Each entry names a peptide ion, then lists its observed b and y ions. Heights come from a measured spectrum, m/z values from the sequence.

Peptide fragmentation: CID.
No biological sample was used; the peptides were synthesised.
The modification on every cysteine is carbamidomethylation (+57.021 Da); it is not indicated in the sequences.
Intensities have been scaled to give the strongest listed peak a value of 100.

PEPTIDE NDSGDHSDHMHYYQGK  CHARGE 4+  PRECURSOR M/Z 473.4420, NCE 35
147.113 = 1 "y1" | 204.134 = 1 "y2" | 230.077 = 48 "b2" | 248.132 = 1 "y4^2+" |
265.798 = 1 "y6^3+" | 309.478 = 1 "y7^3+" | 313.612 = 1 "b6^2+" | 317.109 = 3 "b3" |
322.450 = 1 "b9^3+" | 329.663 = 21 "y5^2+" | 332.193 = 4 "y3" | 355.164 = 12 "y8^3+" |
357.128 = 2 "b7^2+" | 366.130 = 1 "b10^3+" | 374.131 = 1 "b4" | 393.506 = 2 "y9^3+" |
398.193 = 19 "y6^2+" | 411.816 = 23 "b11^3+" | 414.641 = 3 "b8^2+" | 422.517 = 5 "y10^3+" |
463.713 = 11 "y7^2+" | 468.203 = 2 "y11^3+" | 483.171 = 2 "b9^2+" | 489.158 = 3 "b5" |
495.256 = 9 "y4" | 506.546 = 12 "y12^3+" | 520.525 = 3 "b13^3+" | 532.243 = 15 "y8^2+" |
548.691 = 100 "b10^2+" | 582.218 = 9 "b15^3+" | 589.756 = 6 "y9^2+" | 617.221 = 8 "b11^2+" |
626.216 = 4 "b6" | 633.272 = 9 "y10^2+" | 658.320 = 11 "y5" | 698.752 = 1 "b12^2+" |
701.802 = 1 "y11^2+" | 713.249 = 1 "b7" | 759.315 = 2 "y12^2+" | 780.284 = 1 "b13^2+" |
787.826 = 1 "y13^2+" | 795.378 = 3 "y6" | 828.275 = 1 "b8" | 831.342 = 1 "y14^2+" |
965.334 = 1 "b9" | 1063.478 = 1 "y8" | 1096.375 = 1 "b10" | 1265.537 = 1 "y10"

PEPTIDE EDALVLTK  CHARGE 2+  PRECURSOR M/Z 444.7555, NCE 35
147.113 = 2 "y1" | 245.077 = 1 "b2" | 248.160 = 12 "y2" | 287.202 = 1 "y5^2+" |
316.114 = 1 "b3" | 322.721 = 1 "y6^2+" | 361.245 = 100 "y3" | 380.234 = 1 "y7^2+" |
429.198 = 1 "b4" | 460.313 = 56 "y4" | 528.266 = 1 "b5" | 573.397 = 4 "y5" |
641.350 = 1 "b6" | 644.434 = 4 "y6" | 742.398 = 1 "b7" | 759.461 = 1 "y7"

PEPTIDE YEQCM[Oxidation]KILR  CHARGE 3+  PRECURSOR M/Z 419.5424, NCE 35
144.605 = 1 "y2^2+" | 175.119 = 3 "y1" | 201.147 = 1 "y3^2+" | 265.195 = 58 "y4^2+" |
288.203 = 7 "y2" | 293.113 = 39 "b2" | 338.712 = 3 "y5^2+" | 401.287 = 14 "y3" |
421.172 = 1 "b3" | 428.670 = 1 "b6^2+" | 482.757 = 100 "y7^2+" | 485.212 = 2 "b7^2+" |
529.382 = 6 "y4" | 547.278 = 90 "y8^2+" | 581.202 = 1 "b4" | 676.417 = 1 "y5" |
728.238 = 1 "b5" | 836.448 = 1 "y6" | 856.333 = 1 "b6" | 969.417 = 1 "b7"

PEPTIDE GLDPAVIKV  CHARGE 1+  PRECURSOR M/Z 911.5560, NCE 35
286.140 = 1 "b3" | 359.265 = 5 "y3" | 383.193 = 2 "b4" | 454.230 = 3 "b5" |
458.334 = 2 "y4" | 529.371 = 1 "y5" | 553.298 = 32 "b6" | 626.424 = 100 "y6" |
666.382 = 54 "b7" | 741.451 = 3 "y7" | 794.477 = 5 "b8" | 854.535 = 1 "y8"

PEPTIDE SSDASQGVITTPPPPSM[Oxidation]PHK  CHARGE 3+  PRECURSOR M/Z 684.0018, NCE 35
284.172 = 1 "y2" | 290.098 = 3 "b3" | 308.150 = 1 "y5^2+" | 356.676 = 1 "y6^2+" |
361.135 = 5 "b4" | 381.224 = 1 "y3" | 405.202 = 6 "y7^2+" | 448.167 = 2 "b5" |
453.729 = 11 "y8^2+" | 502.255 = 100 "y9^2+" | 528.260 = 1 "y4" | 552.779 = 13 "y10^2+" |
576.226 = 6 "b6" | 603.303 = 9 "y11^2+" | 615.292 = 2 "y5" | 633.247 = 2 "b7" |
659.845 = 48 "y12^2+" | 709.379 = 3 "y13^2+" | 712.345 = 5 "y6" | 732.316 = 13 "b8" |
737.890 = 25 "y14^2+" | 801.919 = 13 "y15^2+" | 809.397 = 9 "y7" | 845.400 = 37 "b9" |
845.435 = 37 "y16^2+" | 880.954 = 16 "y17^2+" | 906.450 = 12 "y8" | 938.467 = 51 "y18^2+" |
946.448 = 4 "b10" | 952.446 = 2 "b19^2+" | 981.983 = 2 "y19^2+" | 1003.503 = 25 "y9" |
1047.495 = 19 "b11" | 1104.551 = 1 "y10" | 1144.548 = 1 "b12" | 1205.598 = 1 "y11" |
1241.601 = 1 "b13" | 1318.682 = 1 "y12" | 1338.654 = 1 "b14" | 1435.706 = 1 "b15"

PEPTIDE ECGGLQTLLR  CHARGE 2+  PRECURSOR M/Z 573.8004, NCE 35
175.119 = 15 "y1" | 288.203 = 49 "y2" | 290.081 = 8 "b2" | 315.700 = 1 "y5^2+" |
347.102 = 1 "b3" | 372.242 = 1 "y6^2+" | 400.753 = 1 "y7^2+" | 401.287 = 34 "y3" |
404.123 = 1 "b4" | 429.264 = 5 "y8^2+" | 502.335 = 100 "y4" | 509.279 = 7 "y9^2+" |
517.208 = 5 "b5" | 630.393 = 92 "y5" | 645.266 = 3 "b6" | 743.477 = 14 "y6" |
746.314 = 2 "b7" | 800.499 = 12 "y7" | 857.520 = 48 "y8" | 859.398 = 4 "b8" |
972.482 = 4 "b9" | 1017.551 = 1 "y9"

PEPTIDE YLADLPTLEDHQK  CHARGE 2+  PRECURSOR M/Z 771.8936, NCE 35
275.171 = 1 "y2" | 277.155 = 7 "b2" | 348.192 = 2 "b3" | 385.196 = 2 "y6^2+" |
412.230 = 4 "y3" | 463.219 = 18 "b4" | 484.246 = 6 "y8^2+" | 527.257 = 5 "y4" |
540.788 = 10 "y9^2+" | 576.303 = 18 "b5" | 598.301 = 3 "y10^2+" | 633.820 = 27 "y11^2+" |
634.812 = 2 "b11^2+" | 656.300 = 9 "y5" | 673.356 = 1 "b6" | 690.362 = 5 "y12^2+" |
698.841 = 1 "b12^2+" | 774.403 = 1 "b7" | 870.432 = 5 "y7" | 887.487 = 3 "b8" |
967.484 = 100 "y8" | 1016.530 = 3 "b9" | 1080.568 = 25 "y9" | 1131.557 = 3 "b10" |
1195.595 = 8 "y10" | 1266.632 = 11 "y11" | 1268.616 = 5 "b11" | 1379.717 = 1 "y12" |
1396.674 = 3 "b12"

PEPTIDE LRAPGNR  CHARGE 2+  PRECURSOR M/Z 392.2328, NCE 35
175.119 = 43 "y1" | 222.122 = 5 "y4^2+" | 248.156 = 7 "b5^2+" | 270.192 = 45 "b2" |
289.162 = 6 "y2" | 305.177 = 8 "b6^2+" | 335.691 = 35 "y6^2+" | 341.230 = 28 "b3" |
346.183 = 19 "y3" | 438.282 = 9 "b4" | 443.236 = 46 "y4" | 495.304 = 27 "b5" |
514.273 = 100 "y5" | 609.347 = 49 "b6" | 670.374 = 9 "y6"

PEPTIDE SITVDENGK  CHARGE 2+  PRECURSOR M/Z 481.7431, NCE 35
147.113 = 1 "y1" | 201.123 = 23 "b2" | 204.134 = 1 "y2" | 224.114 = 1 "y4^2+" |
281.627 = 1 "y5^2+" | 302.171 = 7 "b3" | 318.177 = 1 "y3" | 331.161 = 1 "y6^2+" |
381.685 = 12 "y7^2+" | 401.239 = 3 "b4" | 438.227 = 1 "y8^2+" | 447.220 = 3 "y4" |
516.266 = 2 "b5" | 562.247 = 16 "y5" | 645.309 = 1 "b6" | 661.315 = 15 "y6" |
759.352 = 1 "b7" | 762.363 = 100 "y7" | 816.373 = 1 "b8" | 875.447 = 1 "y8"

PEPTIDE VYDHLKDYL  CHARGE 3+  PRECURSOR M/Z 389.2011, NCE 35
132.102 = 2 "y1" | 258.116 = 6 "b4^2+" | 263.139 = 3 "b2" | 295.165 = 1 "y2" |
314.658 = 1 "b5^2+" | 326.189 = 1 "y5^2+" | 378.166 = 1 "b3" | 378.706 = 1 "b6^2+" |
394.719 = 4 "y6^2+" | 410.192 = 1 "y3" | 436.219 = 1 "b7^2+" | 452.232 = 22 "y7^2+" |
515.225 = 1 "b4" | 517.751 = 7 "b8^2+" | 533.764 = 100 "y8^2+" | 538.287 = 2 "y4" |
628.309 = 1 "b5" | 651.371 = 2 "y5" | 756.404 = 1 "b6" | 788.430 = 1 "y6" |
871.431 = 1 "b7" | 903.457 = 1 "y7"

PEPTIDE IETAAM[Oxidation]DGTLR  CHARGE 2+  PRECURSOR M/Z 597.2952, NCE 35
175.119 = 2 "y1" | 243.134 = 30 "b2" | 281.153 = 1 "y5^2+" | 288.203 = 6 "y2" |
344.182 = 11 "b3" | 389.251 = 4 "y3" | 390.189 = 6 "y7^2+" | 415.219 = 5 "b4" |
425.708 = 1 "y8^2+" | 446.272 = 14 "y4" | 476.232 = 77 "y9^2+" | 486.256 = 8 "b5" |
540.753 = 12 "y10^2+" | 561.299 = 17 "y5" | 633.291 = 6 "b6" | 708.334 = 27 "y6" |
748.318 = 8 "b7" | 779.372 = 50 "y7" | 805.340 = 2 "b8" | 850.409 = 33 "y8" |
906.387 = 3 "b9" | 951.456 = 100 "y9" | 1019.471 = 5 "b10" | 1080.499 = 3 "y10"